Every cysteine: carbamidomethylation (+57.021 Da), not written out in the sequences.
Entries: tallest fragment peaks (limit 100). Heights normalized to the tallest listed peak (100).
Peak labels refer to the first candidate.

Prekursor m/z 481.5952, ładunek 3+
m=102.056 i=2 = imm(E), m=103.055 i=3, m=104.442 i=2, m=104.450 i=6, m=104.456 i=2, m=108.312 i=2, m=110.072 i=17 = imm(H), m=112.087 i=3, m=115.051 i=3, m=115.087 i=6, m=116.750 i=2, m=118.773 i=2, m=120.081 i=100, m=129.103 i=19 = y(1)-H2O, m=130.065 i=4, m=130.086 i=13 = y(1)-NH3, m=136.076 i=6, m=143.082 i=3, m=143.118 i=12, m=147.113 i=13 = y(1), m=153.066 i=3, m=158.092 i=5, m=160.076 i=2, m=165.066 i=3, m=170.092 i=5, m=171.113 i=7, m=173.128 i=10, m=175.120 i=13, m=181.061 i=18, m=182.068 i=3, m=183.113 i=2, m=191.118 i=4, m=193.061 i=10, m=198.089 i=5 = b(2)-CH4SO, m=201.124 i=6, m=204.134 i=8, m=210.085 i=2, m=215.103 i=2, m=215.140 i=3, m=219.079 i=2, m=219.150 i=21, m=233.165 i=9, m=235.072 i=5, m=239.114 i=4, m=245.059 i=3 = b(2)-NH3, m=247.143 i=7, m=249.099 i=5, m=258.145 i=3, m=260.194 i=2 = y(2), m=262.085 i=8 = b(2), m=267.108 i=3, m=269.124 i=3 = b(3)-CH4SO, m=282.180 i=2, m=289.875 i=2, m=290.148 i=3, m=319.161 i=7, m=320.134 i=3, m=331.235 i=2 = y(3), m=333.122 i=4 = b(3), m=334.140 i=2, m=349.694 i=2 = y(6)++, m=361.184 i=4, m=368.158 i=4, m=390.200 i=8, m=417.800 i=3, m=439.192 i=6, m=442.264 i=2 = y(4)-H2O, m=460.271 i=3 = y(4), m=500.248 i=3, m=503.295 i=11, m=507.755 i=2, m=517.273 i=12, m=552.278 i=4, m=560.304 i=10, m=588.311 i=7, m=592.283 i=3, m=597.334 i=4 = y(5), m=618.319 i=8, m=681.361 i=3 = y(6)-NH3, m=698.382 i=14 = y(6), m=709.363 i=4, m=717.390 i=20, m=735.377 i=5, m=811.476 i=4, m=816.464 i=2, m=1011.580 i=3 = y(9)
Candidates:
- NM[Oxidation]AVSLITHEAIK | about even, 50%
- NM[Oxidation]AVSLLTHEAIK | about even, 50%
Measured neutral mass: 1441.764 Da

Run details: Species sampled: Bordetella bronchiseptica. Conditions of this sample: material: cells; medium: Stainer-Scholte medium. Digestion enzyme: trypsin. The mass spectrometer was Q Exactive.